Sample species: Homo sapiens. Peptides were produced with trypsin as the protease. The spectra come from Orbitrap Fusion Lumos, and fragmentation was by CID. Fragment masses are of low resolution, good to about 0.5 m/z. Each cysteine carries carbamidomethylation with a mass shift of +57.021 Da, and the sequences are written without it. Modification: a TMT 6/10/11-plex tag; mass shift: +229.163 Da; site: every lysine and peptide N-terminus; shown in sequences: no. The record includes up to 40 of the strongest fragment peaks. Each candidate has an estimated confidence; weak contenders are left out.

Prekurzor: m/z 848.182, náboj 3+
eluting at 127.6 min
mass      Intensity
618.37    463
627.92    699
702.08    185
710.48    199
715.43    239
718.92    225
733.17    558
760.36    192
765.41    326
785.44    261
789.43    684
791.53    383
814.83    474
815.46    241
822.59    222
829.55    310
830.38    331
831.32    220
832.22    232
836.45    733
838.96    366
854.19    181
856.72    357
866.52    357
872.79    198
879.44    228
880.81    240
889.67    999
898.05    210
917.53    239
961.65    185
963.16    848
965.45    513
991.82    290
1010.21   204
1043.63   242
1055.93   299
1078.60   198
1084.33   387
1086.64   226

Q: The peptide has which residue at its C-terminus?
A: Lysine, written K.

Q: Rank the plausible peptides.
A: KQLLQANPILEAFGNAK [99%]

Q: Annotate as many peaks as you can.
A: 618.37 is y4, 765.41 is y5, 836.45 is y6, 965.45 is y7, 1078.60 is y8, 702.08 is y11++, 715.43 is b2, 627.92 is b7++, 733.17 is b9++, 789.43 is b10++, 854.19 is b11++, 889.67 is b12++, 963.16 is b13++, 991.82 is b14++, 1084.33 is b16++

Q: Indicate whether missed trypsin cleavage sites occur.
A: 1 skipped, after K1.

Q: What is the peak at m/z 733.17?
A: mz=733.17; ion=b9++; description=the first 9 residues (KQLLQANPI), charge 2+

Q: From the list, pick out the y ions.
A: y4, y5, y6, y7, y8 and y11.